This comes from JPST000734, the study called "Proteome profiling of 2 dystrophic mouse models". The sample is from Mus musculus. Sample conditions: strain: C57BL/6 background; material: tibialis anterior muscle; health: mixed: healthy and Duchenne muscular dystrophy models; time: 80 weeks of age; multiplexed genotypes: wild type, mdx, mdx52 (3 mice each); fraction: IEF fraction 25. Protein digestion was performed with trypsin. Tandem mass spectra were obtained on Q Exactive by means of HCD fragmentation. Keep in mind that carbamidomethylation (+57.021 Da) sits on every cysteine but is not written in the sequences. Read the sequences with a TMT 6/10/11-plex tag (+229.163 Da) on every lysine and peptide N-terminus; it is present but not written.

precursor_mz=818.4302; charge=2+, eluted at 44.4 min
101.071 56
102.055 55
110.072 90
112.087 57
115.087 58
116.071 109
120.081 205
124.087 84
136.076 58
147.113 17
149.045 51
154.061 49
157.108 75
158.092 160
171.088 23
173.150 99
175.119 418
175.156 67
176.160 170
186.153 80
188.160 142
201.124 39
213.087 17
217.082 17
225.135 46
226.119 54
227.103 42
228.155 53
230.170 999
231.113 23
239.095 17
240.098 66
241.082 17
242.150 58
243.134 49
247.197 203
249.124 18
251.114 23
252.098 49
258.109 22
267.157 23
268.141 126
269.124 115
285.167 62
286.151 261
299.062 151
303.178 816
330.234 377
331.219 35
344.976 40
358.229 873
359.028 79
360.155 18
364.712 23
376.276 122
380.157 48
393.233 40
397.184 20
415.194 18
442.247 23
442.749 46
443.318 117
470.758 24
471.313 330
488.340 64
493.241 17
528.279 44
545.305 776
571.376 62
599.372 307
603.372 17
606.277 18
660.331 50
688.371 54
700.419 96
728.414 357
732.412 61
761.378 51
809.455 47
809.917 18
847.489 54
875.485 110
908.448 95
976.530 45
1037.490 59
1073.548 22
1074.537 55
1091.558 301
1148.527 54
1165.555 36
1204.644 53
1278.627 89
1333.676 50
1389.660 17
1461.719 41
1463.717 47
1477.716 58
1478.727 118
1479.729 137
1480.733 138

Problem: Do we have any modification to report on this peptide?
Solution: No, none.

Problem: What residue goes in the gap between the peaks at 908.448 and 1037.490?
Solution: Peak-to-peak difference 129.042; matches glutamate (E), residue mass 129.043.

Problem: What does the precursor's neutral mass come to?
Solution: (m/z − 1.00728) × 2 = 1634.846 Da.

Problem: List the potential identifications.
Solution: QLQEFTDLEQR
Certainty: firm, 99%

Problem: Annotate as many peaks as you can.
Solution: 101.071 imm(Q) | 102.055 imm(E) | 112.087 imm(R-NH3) | 120.081 imm(F) | 157.108 y1-H2O | 158.092 y1-NH3 | 175.119 y1 | 217.082 int(TD) | 230.170 tag ion | 231.113 int(FT-H2O) | 240.098 int(QE-H2O) | 242.150 int(LQ) | 243.134 int(LE) | 249.124 int(FT) | 258.109 int(QE) | 285.167 y2-H2O | 286.151 y2-NH3 | 303.178 y2 | 330.234 a1 | 358.229 b1 | 415.194 y3-NH3 | 443.318 a2 | 471.313 b2 | 528.279 y4-NH3 | 545.305 y4 | 571.376 a3 | 599.372 b3 | 660.331 y5 | 700.419 a4 | 728.414 b4 | 761.378 y6 | 809.917 parent-NH3²⁺ | 847.489 a5 | 875.485 b5 | 908.448 y7 | 976.530 b6 | 1037.490 y8 | 1073.548 b7-H2O | 1074.537 b7-NH3 | 1091.558 b7 | 1148.527 y9-NH3 | 1165.555 y9 | 1204.644 b8 | 1278.627 y10 | 1333.676 b9

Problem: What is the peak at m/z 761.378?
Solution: m/z 761.378 represents y6, namely the last 6 residues (TDLEQR), charge 1+.

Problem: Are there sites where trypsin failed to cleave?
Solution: No.

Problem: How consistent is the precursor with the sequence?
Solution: We calculate m/z 818.4306, so the error is -0.5 ppm.

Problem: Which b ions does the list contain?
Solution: b1, b2, b3, b4, b5, b6, b7, b8 and b9.